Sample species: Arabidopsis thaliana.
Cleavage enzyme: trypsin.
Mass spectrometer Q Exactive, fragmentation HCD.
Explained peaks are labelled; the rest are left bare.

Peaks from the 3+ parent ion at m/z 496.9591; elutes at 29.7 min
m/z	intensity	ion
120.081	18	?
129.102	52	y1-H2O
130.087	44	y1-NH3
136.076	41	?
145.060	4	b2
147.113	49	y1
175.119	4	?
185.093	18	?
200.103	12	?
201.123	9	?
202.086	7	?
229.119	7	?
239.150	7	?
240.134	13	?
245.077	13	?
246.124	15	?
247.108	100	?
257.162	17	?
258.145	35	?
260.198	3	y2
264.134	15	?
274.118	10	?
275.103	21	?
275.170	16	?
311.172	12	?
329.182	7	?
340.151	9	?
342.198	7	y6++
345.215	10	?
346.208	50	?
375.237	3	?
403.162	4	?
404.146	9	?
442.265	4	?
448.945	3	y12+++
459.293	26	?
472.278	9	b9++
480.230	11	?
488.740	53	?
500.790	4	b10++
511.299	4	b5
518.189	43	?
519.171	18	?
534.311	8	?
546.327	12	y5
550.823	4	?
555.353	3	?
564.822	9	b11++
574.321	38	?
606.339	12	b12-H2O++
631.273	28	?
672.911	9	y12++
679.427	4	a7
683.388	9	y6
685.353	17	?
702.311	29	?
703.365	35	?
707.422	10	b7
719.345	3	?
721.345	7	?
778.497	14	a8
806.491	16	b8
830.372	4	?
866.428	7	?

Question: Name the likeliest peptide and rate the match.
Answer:
* SGPLRPVVHGQTLK	high